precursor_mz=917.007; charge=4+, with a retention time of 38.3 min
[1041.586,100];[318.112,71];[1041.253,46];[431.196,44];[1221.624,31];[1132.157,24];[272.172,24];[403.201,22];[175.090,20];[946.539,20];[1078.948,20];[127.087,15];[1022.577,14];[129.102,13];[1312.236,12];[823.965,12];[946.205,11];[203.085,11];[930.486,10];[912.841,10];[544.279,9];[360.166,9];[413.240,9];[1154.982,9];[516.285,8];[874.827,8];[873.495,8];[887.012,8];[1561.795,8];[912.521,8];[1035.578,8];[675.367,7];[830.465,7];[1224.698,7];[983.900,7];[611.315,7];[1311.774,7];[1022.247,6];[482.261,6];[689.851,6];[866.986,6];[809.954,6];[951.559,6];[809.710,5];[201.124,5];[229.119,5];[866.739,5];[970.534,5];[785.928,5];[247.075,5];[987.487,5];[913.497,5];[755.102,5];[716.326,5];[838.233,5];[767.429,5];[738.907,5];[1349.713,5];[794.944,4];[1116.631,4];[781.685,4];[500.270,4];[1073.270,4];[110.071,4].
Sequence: AMDLIGDLTLC[Propionamide]GKPILGHVIAIKPGHGPNTELTAK (prob. 0.80) or another sequence or form (prob. 0.20)
Neutral mass: 3663.999 Da
Assigned peaks:
[1041.586,100] [y30 3+ isotope];[318.112,71] [b3];[1041.253,46] [y30 3+];[431.196,44] [b4];[1221.624,31] [y12];[1132.157,24] [y22 2+];[272.172,24] [?];[403.201,22] [a4];[175.090,20] [a2];[946.539,20] [y27 3+ isotope];[1078.948,20] [y31 3+];[127.087,15] [?];[1022.577,14] [y29 3+ isotope];[129.102,13] [y1-H2O];[1312.236,12] [?];[823.965,12] [y16 2+];[946.205,11] [y27 3+];[203.085,11] [b2];[930.486,10] [y9];[912.841,10] [?];[544.279,9] [b5];[360.166,9] [?];[413.240,9] [?];[1154.982,9] [y33 3+];[516.285,8] [a5];[874.827,8] [y25 3+];[873.495,8] [y17 2+];[887.012,8] [?];[1561.795,8] [?];[912.521,8] [b26 3+];[1035.578,8] [b30 3+];[675.367,7] [y13 2+];[830.465,7] [?];[1224.698,7] [y24 2+];[983.900,7] [y28 3+];[611.315,7] [y12 2+];[1311.774,7] [?];[1022.247,6] [y29 3+];[482.261,6] [?];[689.851,6] [?];[866.986,6] [?];[809.954,6] [?];[951.559,6] [?];[809.710,5] [?];[201.124,5] [y2-NH3];[229.119,5] [int. DL];[866.739,5] [?];[970.534,5] [y19 2+];[785.928,5] [?];[247.075,5] [int. MD];[987.487,5] [?];[913.497,5] [?];[755.102,5] [y22 3+];[716.326,5] [b7];[838.233,5] [?];[767.429,5] [y15 2+];[738.907,5] [?];[1349.713,5] [y13];[794.944,4] [?];[1116.631,4] [y32 3+];[781.685,4] [?];[500.270,4] [?];[1073.270,4] [?];[110.071,4] [immonium H].

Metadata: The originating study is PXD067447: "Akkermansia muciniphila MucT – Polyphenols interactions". Sample organism: Akkermansia muciniphila ATCC BAA-835. Conditions of this sample: strain: MucT (ATCC BAA-835); material: cells; medium: basal medium; treatment: vehicle control; time: 21 h. Enzyme: trypsin. How were the spectra acquired? On Orbitrap Exploris 480, using HCD.